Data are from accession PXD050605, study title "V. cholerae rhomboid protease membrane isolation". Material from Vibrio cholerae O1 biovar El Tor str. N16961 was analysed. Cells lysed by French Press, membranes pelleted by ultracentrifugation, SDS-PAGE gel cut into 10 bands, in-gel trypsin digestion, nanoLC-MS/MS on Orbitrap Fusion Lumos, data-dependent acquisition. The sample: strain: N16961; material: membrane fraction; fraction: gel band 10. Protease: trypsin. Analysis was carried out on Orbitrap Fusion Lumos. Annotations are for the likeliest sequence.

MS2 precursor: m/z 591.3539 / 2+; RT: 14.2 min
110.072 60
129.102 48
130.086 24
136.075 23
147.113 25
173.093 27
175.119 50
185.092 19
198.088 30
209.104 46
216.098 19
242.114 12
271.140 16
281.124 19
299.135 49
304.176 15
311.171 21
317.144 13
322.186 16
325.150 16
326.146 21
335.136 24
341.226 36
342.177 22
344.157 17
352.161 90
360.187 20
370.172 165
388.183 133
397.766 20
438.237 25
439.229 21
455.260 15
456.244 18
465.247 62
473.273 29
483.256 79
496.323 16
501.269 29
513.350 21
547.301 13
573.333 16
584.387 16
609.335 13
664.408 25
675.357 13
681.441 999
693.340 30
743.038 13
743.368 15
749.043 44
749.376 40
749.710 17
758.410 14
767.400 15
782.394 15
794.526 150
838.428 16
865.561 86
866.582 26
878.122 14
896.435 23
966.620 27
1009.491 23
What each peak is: 173.093 (TA internal) | 175.119 (y1) | 198.088 (b3-18) | 216.098 (b3) | 299.135 (b4-18) | 317.144 (b4) | 341.226 (y6^2+) | 360.187 (a5) | 370.172 (b5-18) | 388.183 (b5) | 397.766 (y7^2+) | 473.273 (a6) | 483.256 (b6-18) | 496.323 (y4-17) | 501.269 (b6) | 513.350 (y4) | 584.387 (y5) | 664.408 (y6-17) | 681.441 (y6) | 794.526 (y7) | 865.561 (y8)
Rank 1: GGTTAIPAPIKR
Match probability: 0.99
Formula: C52H92N16O15
Theoretical neutral mass: 1180.6928 Da
Precursor mass error: +0.4 ppm
Intensity explained: 65%
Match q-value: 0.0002